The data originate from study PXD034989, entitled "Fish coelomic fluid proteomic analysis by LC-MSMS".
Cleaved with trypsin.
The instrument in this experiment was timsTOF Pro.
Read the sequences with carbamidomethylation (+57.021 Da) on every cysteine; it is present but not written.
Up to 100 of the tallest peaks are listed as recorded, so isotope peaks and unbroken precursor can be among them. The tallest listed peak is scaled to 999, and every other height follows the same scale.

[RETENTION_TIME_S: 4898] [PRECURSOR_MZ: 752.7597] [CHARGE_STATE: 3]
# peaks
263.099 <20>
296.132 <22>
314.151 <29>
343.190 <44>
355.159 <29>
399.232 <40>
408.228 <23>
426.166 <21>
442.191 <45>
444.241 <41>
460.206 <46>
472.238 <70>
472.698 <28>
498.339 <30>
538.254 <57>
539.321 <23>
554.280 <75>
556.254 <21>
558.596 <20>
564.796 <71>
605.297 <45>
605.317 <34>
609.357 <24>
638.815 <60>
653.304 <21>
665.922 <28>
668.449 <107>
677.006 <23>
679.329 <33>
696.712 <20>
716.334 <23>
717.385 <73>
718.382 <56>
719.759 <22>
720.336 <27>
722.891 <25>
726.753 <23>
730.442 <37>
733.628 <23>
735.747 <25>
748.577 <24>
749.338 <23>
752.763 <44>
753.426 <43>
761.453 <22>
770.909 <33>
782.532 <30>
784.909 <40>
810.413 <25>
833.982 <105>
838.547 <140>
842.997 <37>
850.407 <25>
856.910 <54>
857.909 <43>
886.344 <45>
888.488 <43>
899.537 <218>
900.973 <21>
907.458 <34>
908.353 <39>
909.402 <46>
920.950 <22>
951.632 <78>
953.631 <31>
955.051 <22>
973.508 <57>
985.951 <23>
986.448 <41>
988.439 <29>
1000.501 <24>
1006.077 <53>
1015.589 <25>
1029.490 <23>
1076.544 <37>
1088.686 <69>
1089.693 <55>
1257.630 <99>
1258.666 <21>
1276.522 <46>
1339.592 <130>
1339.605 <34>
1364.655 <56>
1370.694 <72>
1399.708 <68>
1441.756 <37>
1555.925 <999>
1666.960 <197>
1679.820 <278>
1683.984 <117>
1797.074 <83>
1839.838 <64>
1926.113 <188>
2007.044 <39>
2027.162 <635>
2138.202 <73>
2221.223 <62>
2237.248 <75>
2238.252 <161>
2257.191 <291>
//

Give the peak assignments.
- y4, 498.339
- y6, 668.449
- y8, 838.547
- y9, 951.632
- y10, 1088.686
- y14, 1555.925
- y15, 1683.984
- y16, 1797.074
- y17, 1926.113
- y18, 2027.162
- b4, 460.206
- y15-17, 1666.960
- y15-17^2, 833.982
- y17-17^2, 955.051
- y19-17, 2138.202
- b4-18, 442.191
- b5-17, 556.254
- parent^3, 752.763
- internal-QPE, 355.159
- internal-QTEL, 472.238
- internal-PEQLHL, 718.382
- y10 isotope, 1089.693

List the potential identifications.
1. TQTELQPEQLHLGILGPIIR (firm)

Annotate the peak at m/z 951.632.
Assignment for m/z 951.632: y9, i.e. the last 9 residues (LGILGPIIR), charge 1+.